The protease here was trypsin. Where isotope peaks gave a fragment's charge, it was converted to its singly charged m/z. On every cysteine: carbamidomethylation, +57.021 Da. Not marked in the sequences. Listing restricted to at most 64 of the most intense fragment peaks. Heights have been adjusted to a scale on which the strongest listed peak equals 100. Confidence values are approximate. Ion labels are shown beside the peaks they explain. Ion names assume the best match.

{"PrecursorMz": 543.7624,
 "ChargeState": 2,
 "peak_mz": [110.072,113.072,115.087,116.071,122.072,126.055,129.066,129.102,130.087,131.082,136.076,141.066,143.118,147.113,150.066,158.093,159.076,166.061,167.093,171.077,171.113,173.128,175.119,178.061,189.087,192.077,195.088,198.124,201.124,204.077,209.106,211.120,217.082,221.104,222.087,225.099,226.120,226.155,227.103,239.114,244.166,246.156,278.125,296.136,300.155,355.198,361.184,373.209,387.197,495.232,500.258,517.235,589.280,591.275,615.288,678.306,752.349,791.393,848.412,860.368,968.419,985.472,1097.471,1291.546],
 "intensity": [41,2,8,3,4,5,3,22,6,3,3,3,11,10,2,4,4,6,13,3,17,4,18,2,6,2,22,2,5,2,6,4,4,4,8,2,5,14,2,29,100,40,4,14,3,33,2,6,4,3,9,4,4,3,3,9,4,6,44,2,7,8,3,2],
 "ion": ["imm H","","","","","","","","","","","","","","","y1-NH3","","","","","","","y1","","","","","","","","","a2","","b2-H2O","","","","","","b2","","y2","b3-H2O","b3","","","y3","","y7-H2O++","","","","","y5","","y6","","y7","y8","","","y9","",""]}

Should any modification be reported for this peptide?
No, there is none to report.

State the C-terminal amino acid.
R (arginine).

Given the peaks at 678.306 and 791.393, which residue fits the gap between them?
Difference 113.087, in line with leucine or isoleucine (L/I) (residue mass 113.084).

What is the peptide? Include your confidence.
THGLSTEDAR 0.99

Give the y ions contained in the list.
y1, y2, y3, y5, y6, y7, y8 and y9.